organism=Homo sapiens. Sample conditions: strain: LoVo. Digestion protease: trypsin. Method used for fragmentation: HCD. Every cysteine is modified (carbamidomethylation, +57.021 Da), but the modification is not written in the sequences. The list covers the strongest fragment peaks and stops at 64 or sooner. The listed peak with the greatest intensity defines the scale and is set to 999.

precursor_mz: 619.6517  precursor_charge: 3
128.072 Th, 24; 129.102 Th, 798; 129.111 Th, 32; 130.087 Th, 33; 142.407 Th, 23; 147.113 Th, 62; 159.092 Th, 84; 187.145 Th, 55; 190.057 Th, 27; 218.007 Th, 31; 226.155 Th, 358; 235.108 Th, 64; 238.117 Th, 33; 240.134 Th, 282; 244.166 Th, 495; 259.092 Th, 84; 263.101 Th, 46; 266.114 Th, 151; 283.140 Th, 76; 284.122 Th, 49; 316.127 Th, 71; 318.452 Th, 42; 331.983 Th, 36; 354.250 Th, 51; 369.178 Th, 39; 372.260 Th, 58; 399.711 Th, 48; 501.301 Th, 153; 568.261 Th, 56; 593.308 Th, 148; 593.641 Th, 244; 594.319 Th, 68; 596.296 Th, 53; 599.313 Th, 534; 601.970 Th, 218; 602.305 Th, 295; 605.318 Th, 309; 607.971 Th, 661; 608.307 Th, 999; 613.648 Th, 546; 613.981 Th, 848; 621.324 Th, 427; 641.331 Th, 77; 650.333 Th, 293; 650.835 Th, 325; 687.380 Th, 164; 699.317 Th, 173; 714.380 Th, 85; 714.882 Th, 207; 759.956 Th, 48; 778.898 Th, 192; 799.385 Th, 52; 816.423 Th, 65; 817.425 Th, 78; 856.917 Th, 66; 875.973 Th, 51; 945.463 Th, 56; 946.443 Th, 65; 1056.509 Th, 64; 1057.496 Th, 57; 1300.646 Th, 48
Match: (+43.01)-EKEKPKEEEWEKPK
Match confidence: almost certain, 99%
Mods: carbamylation on the N-terminus
Calculated monoisotopic mass: 1855.9316 Da
Mass error: +0.9 ppm
Bonds covered: 10 of 13
Protein match: Serrate RNA effector molecule homolog (SRRT, Q9BXP5)
Residues: 392-405
Species: Homo sapiens
Order not shown by the fragments: E1-K2, P5-E7
Fragment assignments: y1-H2O+ (129.102), y1-NH3+ (130.087), y1+ (147.113), imm(W) (159.092), y2-H2O+ (226.155), y2+ (244.166), b2-H2O+ (283.140), b2-NH3+ (284.122), y3-H2O+ (354.250), y3+ (372.260), y6-H2O++ (399.711), y4+ (501.301), p-H2O+++ (613.648), p-NH3+++ (613.981), y10-H2O++ (641.331), y10++ (650.333), y10++ iso1 (650.835), y5+ (687.380), y11++ (714.380), y12++ (778.898), y6+ (816.423), y7+ (945.463), y8-H2O+ (1056.509)